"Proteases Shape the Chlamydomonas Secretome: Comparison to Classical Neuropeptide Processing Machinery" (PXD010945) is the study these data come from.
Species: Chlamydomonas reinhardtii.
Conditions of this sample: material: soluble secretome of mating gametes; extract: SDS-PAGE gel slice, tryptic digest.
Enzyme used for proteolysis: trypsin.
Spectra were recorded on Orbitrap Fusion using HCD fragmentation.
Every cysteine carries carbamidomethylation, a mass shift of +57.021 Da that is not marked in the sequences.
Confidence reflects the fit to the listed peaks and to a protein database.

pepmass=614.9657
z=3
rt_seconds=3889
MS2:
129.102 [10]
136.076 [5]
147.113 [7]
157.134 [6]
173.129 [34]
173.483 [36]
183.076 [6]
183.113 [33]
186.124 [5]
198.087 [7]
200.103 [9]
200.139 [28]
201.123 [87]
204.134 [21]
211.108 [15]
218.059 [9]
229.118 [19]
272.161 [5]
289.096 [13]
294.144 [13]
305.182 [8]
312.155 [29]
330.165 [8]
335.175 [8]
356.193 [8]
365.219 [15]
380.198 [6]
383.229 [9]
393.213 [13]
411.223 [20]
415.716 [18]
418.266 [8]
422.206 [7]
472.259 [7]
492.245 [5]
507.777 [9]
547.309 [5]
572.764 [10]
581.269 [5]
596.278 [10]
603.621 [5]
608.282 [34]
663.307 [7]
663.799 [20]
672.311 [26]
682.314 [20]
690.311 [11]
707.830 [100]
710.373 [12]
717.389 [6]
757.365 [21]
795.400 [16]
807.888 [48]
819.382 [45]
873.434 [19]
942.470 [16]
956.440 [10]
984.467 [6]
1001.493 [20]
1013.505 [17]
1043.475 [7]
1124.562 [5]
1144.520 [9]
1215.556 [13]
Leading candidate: EVTVAQATSHPNWSMGK - very strong
Calculated mass: 1841.8730 Da; Bonds covered: 14 of 16; Source protein: 1-deoxy-D-xylulose-5-phosphate reductoisomerase (CHLRE_12g546050v5, A0A2K3D6J2); Organism: Chlamydomonas reinhardtii; Precursor neutral mass: 1841.875 Da
Peak annotations:
y13 2+	707.830
a2	201.123
y15 2+	807.888
y7	819.382
y5	608.282
b3-H2O	312.155
y12 2+	672.311
y14 2+	757.365
y2	204.134
b4-H2O	411.223
y12-NH3 2+	663.799
b2	229.118
b2-H2O	211.108
y11	1215.556
y1-H2O	129.102
y8	956.440
y10 2+	572.764
y10	1144.520
AQ internal	200.103
b3	330.165
y3	335.175
y12-H2O 2+	663.307
y4	422.206
y9	1043.475
y1	147.113
y2-H2O	186.124
TVA internal	272.161
Probably co-isolated: GCAFLTYENR (2+, m/z 615.78): b2 218.059, b3 289.096, y4 581.269, y5 682.314, y6 795.400, y7 942.470, y8 1013.505